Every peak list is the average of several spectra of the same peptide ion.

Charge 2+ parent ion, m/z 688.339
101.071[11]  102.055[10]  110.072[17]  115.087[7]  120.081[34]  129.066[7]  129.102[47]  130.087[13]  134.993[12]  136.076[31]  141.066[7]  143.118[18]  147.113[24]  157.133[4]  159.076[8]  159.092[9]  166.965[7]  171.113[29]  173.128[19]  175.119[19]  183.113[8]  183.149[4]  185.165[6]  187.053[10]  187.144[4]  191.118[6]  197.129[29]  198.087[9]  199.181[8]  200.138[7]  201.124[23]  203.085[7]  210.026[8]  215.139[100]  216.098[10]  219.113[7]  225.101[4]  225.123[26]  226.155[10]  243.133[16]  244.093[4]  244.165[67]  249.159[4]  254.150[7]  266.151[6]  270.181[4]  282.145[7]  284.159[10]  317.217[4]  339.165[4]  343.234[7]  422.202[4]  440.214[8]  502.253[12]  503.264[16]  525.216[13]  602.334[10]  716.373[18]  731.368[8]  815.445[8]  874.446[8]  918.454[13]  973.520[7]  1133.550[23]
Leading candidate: ELGGTCVNVGCVPK (0.99)
Modifications: none; Organism: Escherichia coli; Residues the ladder does not order: E1-L2, G3-T5, G10-C11
What each peak is: {"y1": 147.113, "y2": 244.165, "y3": 343.234, "y5": 503.264, "y6": 602.334, "y7": 716.373, "y8": 815.445, "y9": 918.454, "y12": 1133.550, "b2": 243.133, "y1-H2O": 129.102, "y1-NH3": 130.087, "y2-H2O": 226.155, "b2-H2O": 225.123, "b3-H2O": 282.145, "b4-H2O": 339.165, "b5-H2O": 440.214, "a1": 102.055, "a2": 215.139, "int(GT-H2O)": 141.066, "int(LG-CO)": 143.118, "int(GT)": 159.076, "int(LG)": 171.113, "int(VP)": 197.129, "int(GGT-H2O)": 198.087, "int(CV)": 203.085, "int(GGT)": 216.098}

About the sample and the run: Sampled organism(s): Escherichia coli. Fragmentation method: HCD.